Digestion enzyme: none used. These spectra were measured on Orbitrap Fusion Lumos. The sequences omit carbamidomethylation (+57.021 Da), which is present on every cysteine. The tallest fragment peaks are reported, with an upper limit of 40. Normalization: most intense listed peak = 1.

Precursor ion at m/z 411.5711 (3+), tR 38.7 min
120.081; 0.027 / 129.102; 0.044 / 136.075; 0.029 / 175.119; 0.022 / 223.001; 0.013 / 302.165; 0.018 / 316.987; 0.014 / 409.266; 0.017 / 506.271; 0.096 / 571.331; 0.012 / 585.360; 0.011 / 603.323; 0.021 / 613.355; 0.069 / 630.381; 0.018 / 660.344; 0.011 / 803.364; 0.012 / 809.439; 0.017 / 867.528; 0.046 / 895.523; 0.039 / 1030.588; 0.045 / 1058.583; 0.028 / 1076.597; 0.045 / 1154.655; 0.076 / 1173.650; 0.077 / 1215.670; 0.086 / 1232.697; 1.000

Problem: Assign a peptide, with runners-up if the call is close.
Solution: RLRFGPPAYR, 99%

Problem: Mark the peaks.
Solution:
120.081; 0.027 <immonium F> / 129.102; 0.044 <unknown> / 136.075; 0.029 <immonium Y> / 175.119; 0.022 <y(1)+> / 223.001; 0.013 <unknown> / 302.165; 0.018 <y(5)++> / 316.987; 0.014 <unknown> / 409.266; 0.017 <b(3)-NH3+> / 506.271; 0.096 <y(4)+> / 571.331; 0.012 <unknown> / 585.360; 0.011 <unknown> / 603.323; 0.021 <y(5)+> / 613.355; 0.069 <b(5)-NH3+> / 630.381; 0.018 <b(5)+> / 660.344; 0.011 <y(6)+> / 803.364; 0.012 <unknown> / 809.439; 0.017 <unknown> / 867.528; 0.046 <a(8)+> / 895.523; 0.039 <b(8)+> / 1030.588; 0.045 <a(9)+> / 1058.583; 0.028 <b(9)+> / 1076.597; 0.045 <y(9)+> / 1154.655; 0.076 <unknown> / 1173.650; 0.077 <unknown> / 1215.670; 0.086 <unknown> / 1232.697; 1.000 <precursor+>

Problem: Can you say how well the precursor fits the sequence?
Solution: The computed m/z is 411.5719; the error is therefore -1.9 ppm.

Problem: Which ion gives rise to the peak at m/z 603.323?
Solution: m/z: 603.323 | Ion: y(5)+ | Description: the last 5 residues (PPAYR), charge 1+